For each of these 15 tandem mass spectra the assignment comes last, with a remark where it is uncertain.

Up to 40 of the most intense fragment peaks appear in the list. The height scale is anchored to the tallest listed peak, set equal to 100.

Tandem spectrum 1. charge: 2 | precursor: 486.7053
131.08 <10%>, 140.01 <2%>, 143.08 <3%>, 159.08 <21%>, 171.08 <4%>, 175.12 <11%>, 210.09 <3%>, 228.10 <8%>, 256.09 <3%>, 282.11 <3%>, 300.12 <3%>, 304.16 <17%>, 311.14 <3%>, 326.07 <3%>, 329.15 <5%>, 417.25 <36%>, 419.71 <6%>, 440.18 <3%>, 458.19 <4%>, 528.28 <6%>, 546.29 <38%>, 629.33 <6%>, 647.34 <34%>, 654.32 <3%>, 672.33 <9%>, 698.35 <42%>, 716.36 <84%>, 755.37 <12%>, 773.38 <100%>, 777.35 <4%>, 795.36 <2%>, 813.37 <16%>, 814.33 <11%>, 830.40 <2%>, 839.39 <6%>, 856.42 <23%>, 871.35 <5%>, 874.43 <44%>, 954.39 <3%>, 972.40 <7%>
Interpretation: TGS[+79.9663]TEIER
Reliability: 99%
Mods: phosphorylation on S3
Precursor neutral mass: 971.396 Da
Order not fixed by the main ion series: none
Explained peaks:
a_2 131.08
b_2 159.08
y_1 175.12
b_3-H3PO4 228.10
y_2 304.16
b_3 326.07
b_4-H3PO4 329.15
y_3 417.25
b_5-H3PO4 458.19
y_4-H2O 528.28
y_4 546.29
y_5-H2O 629.33
y_5 647.34
y_6-H3PO4 716.36
y_7-H3PO4 773.38
y_6 814.33
y_7 871.35
precursor 972.40

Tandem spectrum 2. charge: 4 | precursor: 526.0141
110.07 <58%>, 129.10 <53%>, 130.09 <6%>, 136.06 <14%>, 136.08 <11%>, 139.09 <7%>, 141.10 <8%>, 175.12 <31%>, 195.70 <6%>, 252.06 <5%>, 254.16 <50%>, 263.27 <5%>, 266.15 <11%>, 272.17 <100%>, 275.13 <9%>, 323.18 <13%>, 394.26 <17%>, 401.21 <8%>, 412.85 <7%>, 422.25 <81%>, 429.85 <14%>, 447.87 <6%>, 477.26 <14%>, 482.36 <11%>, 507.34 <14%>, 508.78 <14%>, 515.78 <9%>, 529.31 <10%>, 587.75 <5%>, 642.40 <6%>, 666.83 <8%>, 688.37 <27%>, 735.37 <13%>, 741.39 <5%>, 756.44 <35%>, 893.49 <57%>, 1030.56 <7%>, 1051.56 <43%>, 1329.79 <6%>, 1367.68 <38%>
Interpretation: RPS[+79.9663]VITSSYHHNIKEPR
Reliability: 90%
Mods: phosphorylation on S3
Precursor neutral mass: 2100.027 Da
Order not fixed by the main ion series: R1-P2, S3-T6, S7-Y9, N12-I13
Explained peaks:
Imm-H 110.07
Imm-Y 136.08
y_1 175.12
b_2 254.16
y_2 272.17
HH internal 275.13
b_3-H3PO4 323.18
y_3 401.21
b_4-H3PO4 422.25
y_8^2 515.78
y_4 529.31
y_6 756.44
y_7 893.49
y_8 1030.56
y_11 1367.68

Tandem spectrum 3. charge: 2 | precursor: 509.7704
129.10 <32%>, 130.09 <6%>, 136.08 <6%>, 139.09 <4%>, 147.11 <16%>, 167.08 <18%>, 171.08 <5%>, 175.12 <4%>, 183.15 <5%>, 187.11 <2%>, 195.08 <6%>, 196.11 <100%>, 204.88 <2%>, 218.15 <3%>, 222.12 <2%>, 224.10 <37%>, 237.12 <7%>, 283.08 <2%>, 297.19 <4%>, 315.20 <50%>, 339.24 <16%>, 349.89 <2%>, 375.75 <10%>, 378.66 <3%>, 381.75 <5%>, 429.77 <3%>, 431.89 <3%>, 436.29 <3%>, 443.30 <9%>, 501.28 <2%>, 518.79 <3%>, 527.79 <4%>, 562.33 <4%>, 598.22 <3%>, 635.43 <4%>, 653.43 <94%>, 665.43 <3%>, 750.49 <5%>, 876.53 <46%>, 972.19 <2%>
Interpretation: TS[+79.9663]PPLKPAK
Reliability: 70%
Other contenders: T[+79.9663]SPPLKPAK [30%]
The fragments leave the site open.
Precursor neutral mass: 1017.526 Da
Explained peaks (best match):
y_1-H2O 129.10
y_1-NH3 130.09
y_1 147.11
b_2-H3PO4 171.08
y_2 218.15
y_3-H2O 297.19
y_3 315.20
PLK internal 339.24
y_7^2 375.75
PPLK internal 436.29
y_4 443.30
y_6 653.43
y_7 750.49

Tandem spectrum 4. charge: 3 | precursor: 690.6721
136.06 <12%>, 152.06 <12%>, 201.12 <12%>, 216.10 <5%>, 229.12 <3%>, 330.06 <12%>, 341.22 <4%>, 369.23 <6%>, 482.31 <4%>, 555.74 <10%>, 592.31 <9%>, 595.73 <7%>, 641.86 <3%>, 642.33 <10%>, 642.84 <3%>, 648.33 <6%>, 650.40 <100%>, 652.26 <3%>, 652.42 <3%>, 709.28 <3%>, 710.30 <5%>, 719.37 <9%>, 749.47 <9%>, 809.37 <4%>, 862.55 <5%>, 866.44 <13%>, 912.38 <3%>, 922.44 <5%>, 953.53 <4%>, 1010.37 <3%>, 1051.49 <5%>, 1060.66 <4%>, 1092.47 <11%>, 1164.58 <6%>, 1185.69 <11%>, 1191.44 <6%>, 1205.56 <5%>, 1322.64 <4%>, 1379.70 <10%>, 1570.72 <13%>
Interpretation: NSSTS[+79.9663]THSQPTIVPALPPR
Reliability: 20%
Other contenders: NSSTSTHS[+79.9663]QPTIVPALPPR [20%]; NSS[+79.9663]TSTHSQPTIVPALPPR [15%]; NS[+79.9663]STSTHSQPTIVPALPPR [15%]
The fragments leave the site open.
Precursor neutral mass: 2068.994 Da
Explained peaks (best match):
SQ internal 216.10
y_3 369.23
y_4 482.31
b_11-H3PO4^2 555.74
b_11-H2O^2 595.73
y_6 650.40
b_12-H2O^2 652.26
y_7 749.47
y_8 862.55
b_9-H3PO4 912.38
b_9 1010.37
y_10 1060.66
b_11-NH3 1191.44
b_13-H3PO4 1322.64

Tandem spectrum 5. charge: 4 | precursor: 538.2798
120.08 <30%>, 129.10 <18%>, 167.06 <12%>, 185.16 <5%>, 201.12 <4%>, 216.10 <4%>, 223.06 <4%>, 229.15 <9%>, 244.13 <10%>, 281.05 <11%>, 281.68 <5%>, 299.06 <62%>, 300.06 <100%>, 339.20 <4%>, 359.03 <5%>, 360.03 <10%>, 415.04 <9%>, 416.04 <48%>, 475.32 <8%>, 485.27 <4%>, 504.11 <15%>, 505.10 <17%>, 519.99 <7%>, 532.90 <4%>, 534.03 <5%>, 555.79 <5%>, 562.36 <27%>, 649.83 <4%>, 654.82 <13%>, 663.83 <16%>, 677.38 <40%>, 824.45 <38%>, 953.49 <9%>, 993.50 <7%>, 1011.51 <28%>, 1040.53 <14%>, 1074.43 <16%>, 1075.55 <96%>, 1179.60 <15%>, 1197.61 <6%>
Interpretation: [+42.0106]-ADKKPDVSQVSEFDSSKLK
Reliability: 90%
Mods: acetylation on the N-terminus
Precursor neutral mass: 2149.090 Da
Order not fixed by the main ion series: A1-K4, P5-Q9, S16-K19
Explained peaks:
Imm-F 120.08
y_1-H2O 129.10
y_5^2 281.68
y_6^2 339.20
y_4 475.32
b_4 485.27
precursor-NH3^4 534.03
b_10^2 555.79
y_5 562.36
b_12-H2O^2 654.82
b_12^2 663.83
y_6 677.38
y_7 824.45
y_8 953.49
b_9-H2O 993.50
b_9 1011.51
y_9 1040.53
precursor^2 1075.55
b_11-H2O 1179.60
b_11 1197.61

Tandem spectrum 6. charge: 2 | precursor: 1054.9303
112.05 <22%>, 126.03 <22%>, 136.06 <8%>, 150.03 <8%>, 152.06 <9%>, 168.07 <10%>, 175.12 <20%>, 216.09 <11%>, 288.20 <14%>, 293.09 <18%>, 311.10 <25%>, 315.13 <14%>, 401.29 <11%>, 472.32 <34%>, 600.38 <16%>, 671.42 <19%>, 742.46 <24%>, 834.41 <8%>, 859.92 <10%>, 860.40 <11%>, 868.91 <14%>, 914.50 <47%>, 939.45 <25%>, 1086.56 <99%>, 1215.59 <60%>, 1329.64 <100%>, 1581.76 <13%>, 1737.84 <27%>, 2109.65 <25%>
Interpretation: ASSS[+79.9663]S[+79.9663]SLNEGDGDAAQALLR
Reliability: 20%
Other contenders: ASS[+79.9663]SS[+79.9663]SLNEGDGDAAQALLR [15%]; AS[+79.9663]SSS[+79.9663]SLNEGDGDAAQALLR [15%]; ASSS[+79.9663]SS[+79.9663]LNEGDGDAAQALLR [15%]
The fragments leave the site open.
Precursor neutral mass: 2107.846 Da
Explained peaks (best match):
y_1 175.12
y_2 288.20
b_4-H3PO4 315.13
y_3 401.29
y_4 472.32
y_5 600.38
y_6 671.42
y_7 742.46
y_9 914.50
y_11 1086.56
y_12 1215.59
y_13 1329.64

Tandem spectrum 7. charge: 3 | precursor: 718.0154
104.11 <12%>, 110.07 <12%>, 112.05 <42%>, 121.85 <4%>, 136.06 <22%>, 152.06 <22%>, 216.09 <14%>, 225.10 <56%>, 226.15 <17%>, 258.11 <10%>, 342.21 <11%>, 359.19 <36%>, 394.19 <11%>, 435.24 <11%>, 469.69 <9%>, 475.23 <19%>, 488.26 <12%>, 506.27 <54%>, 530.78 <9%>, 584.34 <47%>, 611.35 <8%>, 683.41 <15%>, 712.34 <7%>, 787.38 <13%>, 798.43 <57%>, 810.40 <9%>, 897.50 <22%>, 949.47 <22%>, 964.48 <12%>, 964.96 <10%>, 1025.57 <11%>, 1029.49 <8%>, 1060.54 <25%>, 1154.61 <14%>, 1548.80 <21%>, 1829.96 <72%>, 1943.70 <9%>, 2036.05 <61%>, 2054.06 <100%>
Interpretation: HSPLAPS[+79.9663]DIEQVDVPKPDK
Reliability: 99%
Mods: phosphorylation on S7
Precursor neutral mass: 2151.024 Da
Order not fixed by the main ion series: H1-S2, P3-L4, P6-I9, P15-K16, P17-K19
Explained peaks:
Imm-H 110.07
b_2 225.10
PK internal 226.15
EQ internal 258.11
y_6^2 342.21
y_3 359.19
b_8-H3PO4^2 394.19
b_4 435.24
b_5-H2O 488.26
b_5 506.27
y_5 584.34
y_6 683.41
precursor-NH3^3 712.34
b_8-H3PO4 787.38
y_7 798.43
y_8 897.50
y_17^2 964.48
y_9 1025.57
b_10-H3PO4 1029.49
y_10 1154.61
y_14-H3PO4 1548.80
y_17-H3PO4 1829.96

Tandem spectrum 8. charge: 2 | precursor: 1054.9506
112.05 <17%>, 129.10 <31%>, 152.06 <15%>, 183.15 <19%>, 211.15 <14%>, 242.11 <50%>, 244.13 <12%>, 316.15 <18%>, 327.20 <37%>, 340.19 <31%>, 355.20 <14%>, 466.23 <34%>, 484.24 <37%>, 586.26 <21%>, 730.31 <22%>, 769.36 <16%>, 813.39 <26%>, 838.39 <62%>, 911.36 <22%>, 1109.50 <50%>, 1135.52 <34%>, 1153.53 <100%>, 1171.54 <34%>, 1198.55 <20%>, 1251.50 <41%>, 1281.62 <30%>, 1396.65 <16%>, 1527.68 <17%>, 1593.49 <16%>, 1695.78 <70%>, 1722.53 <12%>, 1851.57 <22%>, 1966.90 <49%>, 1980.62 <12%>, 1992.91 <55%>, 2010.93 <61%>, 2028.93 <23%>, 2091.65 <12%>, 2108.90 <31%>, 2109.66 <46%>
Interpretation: SGPLEMDKPAGDGNRTS[+79.9663]PEA
Reliability: 80%
Other contenders: SGPLEMDKPAGDGNRT[+79.9663]SPEA [10%]
The fragments leave the site open.
Precursor neutral mass: 2107.887 Da
Explained peaks (best match):
PL-CO internal 183.15
PL internal 211.15
b_3 242.11
DK internal 244.13
y_3 316.15
a_4 327.20
PLE internal 340.19
b_4 355.20
b_5-H2O 466.23
b_5 484.24
PLEMD internal 586.26
b_7 730.31
y_8-H3PO4 813.39
y_8 911.36
y_12-H3PO4 1153.53
b_12 1198.55
y_12 1251.50
y_13-H3PO4 1281.62
y_14-H3PO4 1396.65
y_15-H3PO4 1527.68
b_17-H3PO4 1695.78
precursor 2108.90

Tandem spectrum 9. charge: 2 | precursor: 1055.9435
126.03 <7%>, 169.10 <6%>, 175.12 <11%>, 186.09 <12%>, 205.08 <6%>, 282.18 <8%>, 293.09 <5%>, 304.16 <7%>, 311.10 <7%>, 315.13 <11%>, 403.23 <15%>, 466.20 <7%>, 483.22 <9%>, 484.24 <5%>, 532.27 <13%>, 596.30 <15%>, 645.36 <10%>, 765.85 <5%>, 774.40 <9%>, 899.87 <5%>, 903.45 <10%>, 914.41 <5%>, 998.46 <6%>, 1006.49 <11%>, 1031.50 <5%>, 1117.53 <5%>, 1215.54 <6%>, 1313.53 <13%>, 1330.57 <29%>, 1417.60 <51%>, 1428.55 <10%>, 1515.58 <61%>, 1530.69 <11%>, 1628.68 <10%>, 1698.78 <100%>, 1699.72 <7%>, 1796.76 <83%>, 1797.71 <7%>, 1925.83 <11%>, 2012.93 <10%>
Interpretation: ANEPALSDS[+79.9663]DQEELEVER
Reliability: 99%
Mods: phosphorylation on S9
Precursor neutral mass: 2109.872 Da
Order not fixed by the main ion series: A1-N2, S9-D10
Explained peaks:
PA internal 169.10
y_1 175.12
b_2 186.09
PAL internal 282.18
y_2 304.16
b_3 315.13
y_3 403.23
b_5-NH3 466.20
b_5 483.22
PALSD internal 484.24
y_4 532.27
b_6 596.30
y_5 645.36
y_13-H3PO4^2 765.85
y_6 774.40
y_7 903.45
y_16-H3PO4^2 914.41
y_8 1031.50
y_10-H3PO4 1215.54
y_10 1313.53
y_11-H3PO4 1330.57
y_12-H3PO4 1417.60
y_11 1428.55
y_12 1515.58
y_13-H3PO4 1530.69
y_13 1628.68
y_15-H3PO4 1698.78
y_14 1699.72
y_15 1796.76

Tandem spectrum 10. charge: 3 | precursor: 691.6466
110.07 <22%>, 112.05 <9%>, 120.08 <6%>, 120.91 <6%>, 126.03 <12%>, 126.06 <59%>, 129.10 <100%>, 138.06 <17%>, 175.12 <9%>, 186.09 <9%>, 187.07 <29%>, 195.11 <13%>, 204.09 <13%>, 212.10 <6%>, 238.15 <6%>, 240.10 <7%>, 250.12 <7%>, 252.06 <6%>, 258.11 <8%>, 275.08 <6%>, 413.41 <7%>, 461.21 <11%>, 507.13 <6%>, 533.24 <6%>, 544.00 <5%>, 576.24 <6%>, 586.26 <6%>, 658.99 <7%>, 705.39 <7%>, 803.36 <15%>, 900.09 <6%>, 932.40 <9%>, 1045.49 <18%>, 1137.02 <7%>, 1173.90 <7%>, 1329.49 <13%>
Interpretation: KENYS[+79.9663]PTKLELNDNDGR
Reliability: 50%
Other contenders: KENY[+79.9663]SPTKLELNDNDGR [30%]; KENYSPT[+79.9663]KLELNDNDGR [5%]
The fragments leave the site open.
Precursor neutral mass: 2071.918 Da
Explained peaks (best match):
y_1 175.12
y_4 461.21
y_5 576.24
precursor-H3PO4^3 658.99
y_7 803.36
y_8 932.40
y_9 1045.49

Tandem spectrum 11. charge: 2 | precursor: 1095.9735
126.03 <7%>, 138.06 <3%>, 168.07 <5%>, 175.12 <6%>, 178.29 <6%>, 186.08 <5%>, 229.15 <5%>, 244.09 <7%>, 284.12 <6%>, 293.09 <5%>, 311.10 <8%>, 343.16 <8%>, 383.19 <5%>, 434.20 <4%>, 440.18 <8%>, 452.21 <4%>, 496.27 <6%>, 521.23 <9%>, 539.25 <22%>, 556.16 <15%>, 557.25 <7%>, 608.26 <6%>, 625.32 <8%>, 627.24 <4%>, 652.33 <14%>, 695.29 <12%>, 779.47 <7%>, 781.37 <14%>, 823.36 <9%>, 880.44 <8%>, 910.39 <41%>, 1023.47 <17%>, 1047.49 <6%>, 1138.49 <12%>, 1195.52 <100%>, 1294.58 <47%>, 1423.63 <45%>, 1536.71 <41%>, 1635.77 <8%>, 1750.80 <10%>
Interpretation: S[+79.9663]SSVDVLEVGDISQSSSGSDR
Reliability: 40%
Other contenders: SSS[+79.9663]VDVLEVGDISQSSSGSDR [30%]; SS[+79.9663]SVDVLEVGDISQSSSGSDR [25%]
The fragments leave the site open.
Precursor neutral mass: 2189.932 Da
Explained peaks (best match):
y_1 175.12
b_3-H3PO4 244.09
b_4-H3PO4 343.16
y_4 434.20
y_5 521.23
b_5 556.16
b_6-H3PO4 557.25
y_6 608.26
y_7 695.29
y_8 823.36
y_9 910.39
y_10 1023.47
y_11 1138.49
y_12 1195.52
y_13 1294.58
y_14 1423.63
y_15 1536.71
y_16 1635.77
y_17 1750.80

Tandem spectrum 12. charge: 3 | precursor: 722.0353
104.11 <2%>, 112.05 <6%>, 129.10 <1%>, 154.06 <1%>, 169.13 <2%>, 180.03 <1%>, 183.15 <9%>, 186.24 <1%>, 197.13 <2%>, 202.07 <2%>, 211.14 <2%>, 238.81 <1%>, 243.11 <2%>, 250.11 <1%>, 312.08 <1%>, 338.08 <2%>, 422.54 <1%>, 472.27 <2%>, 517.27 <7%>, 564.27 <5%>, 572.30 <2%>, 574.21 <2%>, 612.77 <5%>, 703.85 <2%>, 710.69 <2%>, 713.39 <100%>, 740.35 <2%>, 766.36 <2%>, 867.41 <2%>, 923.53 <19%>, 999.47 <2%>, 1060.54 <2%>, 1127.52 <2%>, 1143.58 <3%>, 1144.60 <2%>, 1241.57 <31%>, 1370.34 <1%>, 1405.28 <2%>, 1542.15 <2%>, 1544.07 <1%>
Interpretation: RFS[+79.9663]VTLTNQNPIPVSPASR
Reliability: 80%
Other contenders: RFSVT[+79.9663]LTNQNPIPVSPASR [10%]
The fragments leave the site open.
Precursor neutral mass: 2163.084 Da
Explained peaks (best match):
PV-CO internal 169.13
PI-CO internal 183.15
PV internal 197.13
PI internal 211.14
NQ internal 243.11
b_4-H3PO4 472.27
y_5 517.27
b_9^2 564.27
b_10-H3PO4^2 572.30
b_10-NH3^2 612.77
y_7 713.39
b_6-H2O 766.36
b_7-H2O 867.41
y_9 923.53
b_8 999.47
b_9 1127.52
b_10-H3PO4 1143.58
b_10 1241.57

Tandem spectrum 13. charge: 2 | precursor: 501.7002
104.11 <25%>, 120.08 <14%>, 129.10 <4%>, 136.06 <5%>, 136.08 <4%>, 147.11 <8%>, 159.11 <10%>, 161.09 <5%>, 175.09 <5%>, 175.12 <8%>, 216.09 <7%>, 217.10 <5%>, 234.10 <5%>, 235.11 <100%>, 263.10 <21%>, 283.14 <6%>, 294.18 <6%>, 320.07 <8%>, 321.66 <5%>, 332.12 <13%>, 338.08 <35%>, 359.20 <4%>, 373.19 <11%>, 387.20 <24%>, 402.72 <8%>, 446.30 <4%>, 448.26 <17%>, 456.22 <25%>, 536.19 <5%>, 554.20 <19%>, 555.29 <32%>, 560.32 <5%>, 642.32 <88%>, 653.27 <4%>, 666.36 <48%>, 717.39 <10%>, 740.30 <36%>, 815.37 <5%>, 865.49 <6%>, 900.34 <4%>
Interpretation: DFSVS[+79.9663]PDR
Reliability: 99%
Mods: phosphorylation on S5
Precursor neutral mass: 1001.386 Da
Order not fixed by the main ion series: D1-F2, P6-D7
Explained peaks:
Imm-F 120.08
y_1 175.12
a_2 235.11
b_2 263.10
y_6-H3PO4^2 321.66
b_3-H2O 332.12
y_3 387.20
y_4-H3PO4 456.22
y_4-H2O 536.19
y_4 554.20
y_5-H3PO4 555.29
y_6-H3PO4 642.32
y_5 653.27
y_6 740.30

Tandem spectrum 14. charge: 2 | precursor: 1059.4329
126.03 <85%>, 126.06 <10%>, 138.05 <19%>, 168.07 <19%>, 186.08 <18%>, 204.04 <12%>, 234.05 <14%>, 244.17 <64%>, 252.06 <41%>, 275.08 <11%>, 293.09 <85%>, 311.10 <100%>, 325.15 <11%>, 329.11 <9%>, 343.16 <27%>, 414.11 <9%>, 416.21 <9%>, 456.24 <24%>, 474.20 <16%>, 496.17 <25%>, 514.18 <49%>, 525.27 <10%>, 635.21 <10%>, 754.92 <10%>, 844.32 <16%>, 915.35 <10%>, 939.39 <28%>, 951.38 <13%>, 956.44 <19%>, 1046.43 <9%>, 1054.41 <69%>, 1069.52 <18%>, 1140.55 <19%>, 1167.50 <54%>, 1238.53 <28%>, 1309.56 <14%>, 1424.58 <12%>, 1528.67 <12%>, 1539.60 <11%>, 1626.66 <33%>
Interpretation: ATTSMSDDAAIDSTQS[+79.9663]PDPK
Reliability: 95%
Mods: phosphorylation on S16
Precursor neutral mass: 2116.851 Da
Order not fixed by the main ion series: A1-M5, S13-S16, P17-D18, P19-K20
Explained peaks:
y_2 244.17
b_4-H2O 343.16
y_4 456.24
b_5-H2O 474.20
y_5-H3PO4 525.27
y_8 939.39
b_10 951.38
y_9-H3PO4 956.44
b_11-H2O 1046.43
y_9 1054.41
y_10-H3PO4 1069.52
y_11-H3PO4 1140.55
y_10 1167.50
y_11 1238.53
y_12 1309.56
y_13 1424.58
y_15-H3PO4 1528.67
y_14 1539.60
y_15 1626.66

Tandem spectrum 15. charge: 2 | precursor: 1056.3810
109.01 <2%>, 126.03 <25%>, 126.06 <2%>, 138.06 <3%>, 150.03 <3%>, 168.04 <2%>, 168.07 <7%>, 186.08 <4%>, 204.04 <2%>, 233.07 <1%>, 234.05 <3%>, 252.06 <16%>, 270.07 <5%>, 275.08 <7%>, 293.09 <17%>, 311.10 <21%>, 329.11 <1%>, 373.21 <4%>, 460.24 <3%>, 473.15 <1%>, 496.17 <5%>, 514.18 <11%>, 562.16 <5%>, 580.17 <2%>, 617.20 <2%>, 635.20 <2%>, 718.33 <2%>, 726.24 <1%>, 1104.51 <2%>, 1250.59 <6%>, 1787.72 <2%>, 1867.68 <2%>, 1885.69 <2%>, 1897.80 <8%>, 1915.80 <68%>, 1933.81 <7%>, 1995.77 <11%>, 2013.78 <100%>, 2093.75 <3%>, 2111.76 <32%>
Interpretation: KAES[+79.9663]DDS[+79.9663]DEEKEESPEK
Reliability: 90%
Mods: phosphorylation on S4 and phosphorylation on S7
Precursor neutral mass: 2110.747 Da
Order not fixed by the main ion series: K1-D6, S7-D8, E9-K11, P15-K17
Explained peaks:
y_3 373.21
y_4 460.24
y_6 718.33
b_6 726.24
y_9 1104.51
b_16-H3PO4 1867.68
y_16-H3PO4 1885.69
precursor 2111.76

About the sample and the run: The sample originates from Exaiptasia diaphana. Enzyme used for proteolysis: trypsin. Fragment peaks have been charge-reduced to 1+ wherever their charge could be determined.